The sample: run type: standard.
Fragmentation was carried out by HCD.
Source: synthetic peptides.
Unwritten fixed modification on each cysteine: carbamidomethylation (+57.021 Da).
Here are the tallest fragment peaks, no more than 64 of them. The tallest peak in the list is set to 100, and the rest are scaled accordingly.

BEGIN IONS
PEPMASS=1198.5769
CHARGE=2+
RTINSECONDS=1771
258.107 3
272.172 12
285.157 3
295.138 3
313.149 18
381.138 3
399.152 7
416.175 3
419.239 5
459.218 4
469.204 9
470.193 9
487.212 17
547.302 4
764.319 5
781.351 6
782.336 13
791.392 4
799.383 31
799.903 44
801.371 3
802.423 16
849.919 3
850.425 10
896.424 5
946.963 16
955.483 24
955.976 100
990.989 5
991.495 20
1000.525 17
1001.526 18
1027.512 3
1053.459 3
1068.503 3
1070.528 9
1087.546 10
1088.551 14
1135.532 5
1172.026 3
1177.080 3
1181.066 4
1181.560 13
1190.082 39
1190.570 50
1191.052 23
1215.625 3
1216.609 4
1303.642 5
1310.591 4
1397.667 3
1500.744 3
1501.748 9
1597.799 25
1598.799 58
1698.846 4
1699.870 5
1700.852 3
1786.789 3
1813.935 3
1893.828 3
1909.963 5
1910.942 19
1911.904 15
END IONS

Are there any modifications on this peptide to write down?
Modifications to report: none.

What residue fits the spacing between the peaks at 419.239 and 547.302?
The match is glutamine (Q): gap 128.063, residue mass 128.059.

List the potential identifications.
1. QESAAPNTPPTSQSPTPSAQFPR [high, 99%]

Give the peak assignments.
m/z 258.107: b2
m/z 272.172: y2
m/z 295.138: int. PNT-H2O
m/z 313.149: int. PNT
m/z 399.152: b4-NH3
m/z 416.175: b4
m/z 419.239: y3
m/z 459.218: a5
m/z 469.204: b5-H2O
m/z 470.193: b5-NH3
m/z 487.212: b5
m/z 547.302: y4
m/z 781.351: b8-H2O
m/z 782.336: b8-NH3
m/z 802.423: y7
m/z 849.919: y16 2+
m/z 896.424: b9
m/z 946.963: y18-NH3 2+
m/z 955.483: y18 2+
m/z 990.989: y19 2+
m/z 1000.525: y9
m/z 1001.526: y9 isotope
m/z 1070.528: y10-NH3
m/z 1087.546: y10
m/z 1088.551: y10 isotope
m/z 1181.560: b12
m/z 1190.082: p-NH3 2+
m/z 1215.625: y11
m/z 1500.744: y14
m/z 1597.799: y15
m/z 1698.846: y16
m/z 1909.963: y18